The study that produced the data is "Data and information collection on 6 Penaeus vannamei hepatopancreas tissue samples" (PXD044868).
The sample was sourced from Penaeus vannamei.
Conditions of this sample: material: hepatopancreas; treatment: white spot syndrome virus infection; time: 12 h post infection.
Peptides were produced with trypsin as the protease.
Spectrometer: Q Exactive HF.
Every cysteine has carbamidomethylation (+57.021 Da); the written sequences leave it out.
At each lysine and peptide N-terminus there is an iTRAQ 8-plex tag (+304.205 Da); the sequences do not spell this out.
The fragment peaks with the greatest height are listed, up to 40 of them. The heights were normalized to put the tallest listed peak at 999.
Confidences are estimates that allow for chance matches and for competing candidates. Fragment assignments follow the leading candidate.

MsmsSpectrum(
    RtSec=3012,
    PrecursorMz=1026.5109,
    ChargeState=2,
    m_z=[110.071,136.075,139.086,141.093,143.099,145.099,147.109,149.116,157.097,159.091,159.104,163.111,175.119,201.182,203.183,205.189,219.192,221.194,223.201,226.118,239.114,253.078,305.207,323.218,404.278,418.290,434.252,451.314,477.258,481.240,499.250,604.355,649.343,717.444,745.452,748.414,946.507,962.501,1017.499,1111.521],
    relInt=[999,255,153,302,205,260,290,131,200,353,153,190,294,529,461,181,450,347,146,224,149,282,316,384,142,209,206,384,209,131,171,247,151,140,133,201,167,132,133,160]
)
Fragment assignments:
| m/z | ion |
|---|---|
| 110.071 | imm. H |
| 477.258 | b2+ |
| 499.250 | y4+ |
| 1111.521 | b7+ |
| 1017.499 | precursor-H2O++ |
| 481.240 | y4-H2O+ |
Candidate peptides:
* GDFTQEELESLHTEL (0.55)
Precursor neutral mass: 2051.007 Da